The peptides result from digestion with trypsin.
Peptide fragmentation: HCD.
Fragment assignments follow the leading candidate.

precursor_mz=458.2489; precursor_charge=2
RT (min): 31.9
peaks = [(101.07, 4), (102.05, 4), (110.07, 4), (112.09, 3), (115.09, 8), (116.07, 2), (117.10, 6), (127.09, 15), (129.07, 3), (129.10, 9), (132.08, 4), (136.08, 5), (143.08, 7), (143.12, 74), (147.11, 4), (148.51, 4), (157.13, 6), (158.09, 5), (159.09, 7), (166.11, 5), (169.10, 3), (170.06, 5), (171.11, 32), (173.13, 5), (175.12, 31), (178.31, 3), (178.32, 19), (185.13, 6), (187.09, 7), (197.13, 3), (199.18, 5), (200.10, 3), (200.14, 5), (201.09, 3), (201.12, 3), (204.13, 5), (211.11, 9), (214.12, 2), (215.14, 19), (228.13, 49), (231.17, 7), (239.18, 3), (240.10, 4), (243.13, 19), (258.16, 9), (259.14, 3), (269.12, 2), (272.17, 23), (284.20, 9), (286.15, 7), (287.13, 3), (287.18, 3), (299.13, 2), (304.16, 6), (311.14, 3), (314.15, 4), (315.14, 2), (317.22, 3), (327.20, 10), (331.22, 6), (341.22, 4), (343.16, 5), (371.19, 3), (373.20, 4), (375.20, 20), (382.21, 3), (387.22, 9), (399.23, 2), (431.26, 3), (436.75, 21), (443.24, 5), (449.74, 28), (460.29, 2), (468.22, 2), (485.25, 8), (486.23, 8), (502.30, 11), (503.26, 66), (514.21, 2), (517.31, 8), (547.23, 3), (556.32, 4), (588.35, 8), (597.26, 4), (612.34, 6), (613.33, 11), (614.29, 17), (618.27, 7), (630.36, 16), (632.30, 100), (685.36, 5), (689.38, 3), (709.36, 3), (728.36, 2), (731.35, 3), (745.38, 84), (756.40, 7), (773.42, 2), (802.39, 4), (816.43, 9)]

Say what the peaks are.
* 175.12 = y1
* 304.16 = y2
* 375.20 = y3
* 503.26 = y4
* 632.30 = y5
* 745.38 = y6
* 373.20 = y6^2
* 171.11 = b2
* 284.20 = b3
* 158.09 = y1-NH3
* 286.15 = y2-H2O
* 287.13 = y2-NH3
* 485.25 = y4-H2O
* 486.23 = y4-NH3
* 614.29 = y5-H2O
* 728.36 = y6-NH3
* 143.12 = a2
* 200.10 = QA internal
* 201.09 = AE internal
* 215.14 = LE-CO internal
* 243.13 = LE internal
* 371.19 = LEQ internal
* 101.07 = imm(Q)
* 102.05 = imm(E)
* 112.09 = imm(R-NH3)

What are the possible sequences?
GLLEQAER (firm)